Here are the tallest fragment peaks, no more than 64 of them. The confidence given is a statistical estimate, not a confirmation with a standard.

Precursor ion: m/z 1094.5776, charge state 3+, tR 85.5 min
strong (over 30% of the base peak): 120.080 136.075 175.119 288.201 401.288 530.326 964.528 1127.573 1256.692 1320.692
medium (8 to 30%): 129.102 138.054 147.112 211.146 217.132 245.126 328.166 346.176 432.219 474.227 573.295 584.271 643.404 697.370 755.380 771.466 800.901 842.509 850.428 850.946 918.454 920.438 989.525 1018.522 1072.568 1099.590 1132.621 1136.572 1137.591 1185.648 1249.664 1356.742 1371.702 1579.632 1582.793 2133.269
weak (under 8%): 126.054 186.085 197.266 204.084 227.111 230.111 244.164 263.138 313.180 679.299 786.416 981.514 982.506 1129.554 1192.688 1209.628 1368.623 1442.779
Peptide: SRPAGDLGPLYPFTAGVYVALM[+15.9949]M[+15.9949]AQIEILR, 99%
Mods: oxidation on M22 and oxidation on M23
Elemental formula: C149H237N37O42S2
Calculated mass: 3280.6988 Da
Backbone bonds with an ion: 18 of 29
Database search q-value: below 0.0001
Source protein: Ketol-acid reductoisomerase, chloroplastic (At3g58610, Q05758)
Species: Arabidopsis thaliana
Precursor neutral mass: 3280.711 Da
Residues whose order the peaks leave open: S1-D6, G8-L10, P12-F13, T14-G16, Y18-V19
Peak identities: y1 (175.119), y2 (288.201), y3 (401.288), y4 (530.326), y5 (643.404), y6 (771.466), y7 (842.509), y8 (989.525), y9 (1136.572), y10 (1249.664), y11 (1320.692), b6 (584.271), b7 (697.370), b10 (964.528), b11 (1127.573), b13 (1371.702), b16^2 (800.901), b17^2 (850.428), b19^2 (981.514), y9-64 (1072.568), y11-64 (1256.692), b2-17 (227.111), b16-18 (1582.793), internal PF-28 (217.132), internal TAG (230.111), internal PF (245.126), internal VY (263.138), internal PFT-18 (328.166), internal PFT (346.176), internal PFTAGV (573.295), immonium F (120.080), immonium Y (136.075)

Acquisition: This sample is of Arabidopsis thaliana origin. Sample conditions: strain: Col-0; material: seedling nuclei; time: 15-day-old seedlings; medium: MS medium with 1% sucrose; extract: nuclear protein extract. The protease used was trypsin. What were the spectra measured on? Q Exactive Plus.